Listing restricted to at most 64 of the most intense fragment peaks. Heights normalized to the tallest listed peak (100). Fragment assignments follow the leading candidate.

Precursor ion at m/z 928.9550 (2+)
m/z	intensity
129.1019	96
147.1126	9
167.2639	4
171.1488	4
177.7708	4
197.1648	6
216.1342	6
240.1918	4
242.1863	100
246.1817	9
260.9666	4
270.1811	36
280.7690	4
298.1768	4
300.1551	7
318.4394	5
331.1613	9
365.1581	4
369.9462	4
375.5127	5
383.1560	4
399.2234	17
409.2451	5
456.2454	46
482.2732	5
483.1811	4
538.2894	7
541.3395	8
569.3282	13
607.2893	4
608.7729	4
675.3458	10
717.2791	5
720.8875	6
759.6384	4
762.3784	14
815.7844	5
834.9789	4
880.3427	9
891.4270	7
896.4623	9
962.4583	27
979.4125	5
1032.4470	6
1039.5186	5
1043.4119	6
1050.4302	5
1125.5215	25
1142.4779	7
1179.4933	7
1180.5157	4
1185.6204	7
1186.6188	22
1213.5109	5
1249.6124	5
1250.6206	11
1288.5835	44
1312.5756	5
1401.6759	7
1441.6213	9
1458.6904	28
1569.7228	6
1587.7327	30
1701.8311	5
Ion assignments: 147.1126 -> y1 +K, 246.1817 -> y2 +V, 409.2451 -> y3 +Y, 538.2894 -> y4 +E, 675.3458 -> y5 +H, 762.3784 -> y6 +S, 891.4270 -> y7 +E, 962.4583 -> y8 +A, 1125.5215 -> y9 +Y, 1288.5835 -> y10 +Y, 1401.6759 -> y11 +L, 1458.6904 -> y12 +G, 1587.7327 -> y13 +E, 270.1811 -> b2 +[Carbamidomethyl]-VI, 399.2234 -> b3 +E, 456.2454 -> b4 +G, 569.3282 -> b5 +L, 1569.7228 -> y13-H2O, 129.1019 -> a1, 242.1863 -> a2, 300.1551 -> int. IEG, 483.1811 -> int. ESHE
Sequence: [Carbamidomethyl]-VIEGLYYAESHEYVK, fair

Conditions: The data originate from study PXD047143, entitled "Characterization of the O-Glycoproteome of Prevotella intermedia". Sample: Prevotella intermedia ATCC 25611 = DSM 20706. The sample was digested using trypsin. Instrument of acquisition: Orbitrap Fusion Lumos.